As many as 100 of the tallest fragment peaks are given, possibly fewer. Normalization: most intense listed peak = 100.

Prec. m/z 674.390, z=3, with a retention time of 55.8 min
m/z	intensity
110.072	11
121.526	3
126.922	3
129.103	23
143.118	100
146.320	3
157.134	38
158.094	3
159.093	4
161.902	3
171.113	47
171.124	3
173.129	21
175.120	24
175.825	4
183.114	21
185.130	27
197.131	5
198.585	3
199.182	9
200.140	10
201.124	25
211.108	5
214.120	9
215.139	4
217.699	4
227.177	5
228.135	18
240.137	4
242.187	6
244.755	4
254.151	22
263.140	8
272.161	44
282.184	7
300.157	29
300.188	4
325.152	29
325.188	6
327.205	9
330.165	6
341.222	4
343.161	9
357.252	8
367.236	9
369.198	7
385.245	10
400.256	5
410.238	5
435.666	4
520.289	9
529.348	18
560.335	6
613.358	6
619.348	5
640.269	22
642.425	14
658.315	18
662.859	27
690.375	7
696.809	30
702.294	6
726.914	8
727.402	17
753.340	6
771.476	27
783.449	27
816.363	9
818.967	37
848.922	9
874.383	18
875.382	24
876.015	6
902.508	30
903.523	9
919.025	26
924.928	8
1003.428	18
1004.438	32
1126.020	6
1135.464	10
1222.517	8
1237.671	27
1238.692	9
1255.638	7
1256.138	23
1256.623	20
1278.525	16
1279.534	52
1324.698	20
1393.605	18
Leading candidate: ALSIALKSPTHMEIAGLLR - fairly high
Modified residues: none
Intensity explained: 36%
Backbone bonds with an ion: 13 of 18
Precursor neutral mass: 2020.148 Da
Assignments:
175.120	y1
529.348	y5
642.425	y6
771.476	y7
902.508	y8
520.289	y9(2+)
1237.671	y11
619.348	y11(2+)
1324.698	y12
662.859	y12(2+)
726.914	y13(2+)
783.449	y14(2+)
818.967	y15(2+)
919.025	y17(2+)
185.130	b2
272.161	b3
385.245	b4
560.335	b11(2+)
690.375	b13(2+)
158.094	y1-NH3
254.151	b3-H2O
367.236	b4-H2O
157.134	a2
357.252	a4
400.256	int ALKS
110.072	H immonium

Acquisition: Origin (species): Homo sapiens. Peptide fragmentation: HCD.